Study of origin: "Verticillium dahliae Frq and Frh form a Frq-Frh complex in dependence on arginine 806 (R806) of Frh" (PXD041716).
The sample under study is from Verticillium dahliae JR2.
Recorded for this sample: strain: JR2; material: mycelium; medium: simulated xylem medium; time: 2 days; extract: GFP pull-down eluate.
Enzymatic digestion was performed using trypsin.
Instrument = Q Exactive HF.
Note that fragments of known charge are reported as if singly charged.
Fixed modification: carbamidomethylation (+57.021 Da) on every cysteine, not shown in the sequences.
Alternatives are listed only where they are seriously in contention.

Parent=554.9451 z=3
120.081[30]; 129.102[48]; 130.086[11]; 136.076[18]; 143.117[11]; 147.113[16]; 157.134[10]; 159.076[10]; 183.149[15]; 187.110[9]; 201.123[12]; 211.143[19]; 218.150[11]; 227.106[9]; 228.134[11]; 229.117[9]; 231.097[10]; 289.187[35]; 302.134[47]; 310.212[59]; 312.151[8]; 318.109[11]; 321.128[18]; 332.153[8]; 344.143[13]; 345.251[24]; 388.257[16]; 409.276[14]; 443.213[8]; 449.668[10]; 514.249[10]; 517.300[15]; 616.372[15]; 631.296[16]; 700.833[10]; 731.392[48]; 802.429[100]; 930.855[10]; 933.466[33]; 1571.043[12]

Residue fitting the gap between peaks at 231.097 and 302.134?
Spacing 71.037 -> alanine (A), residue mass 71.037.

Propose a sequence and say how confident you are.
TEAIDTVMADVEVAAK [99%]

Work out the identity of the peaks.
129.10 = y1-H2O | 130.09 = y1-NH3 | 147.11 = y1 | 201.12 = y2-NH3 | 218.15 = y2 | 229.12 = int ID | 231.10 = b2 | 289.19 = y3 | 302.13 = b3 | 318.11 = int MAD | 344.14 = int DVE | 388.26 = y4 | 443.21 = int DVEV | 517.30 = y5 | 616.37 = y6 | 631.30 = b6 | 731.39 = y7 | 802.43 = y8 | 933.47 = y9

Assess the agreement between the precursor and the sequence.
m/z calculated: 554.9467. Resulting error: -2.8 ppm.

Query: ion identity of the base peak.
The m/z 802.429 peak is y8, meaning the last 8 residues (ADVEVAAK), charge 1+.

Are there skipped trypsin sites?
Count: 0.

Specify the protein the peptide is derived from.
ATP-dependent RNA helicase DOB1 (BJF96_g3877, A0AA44WN79), residues 55 to 70.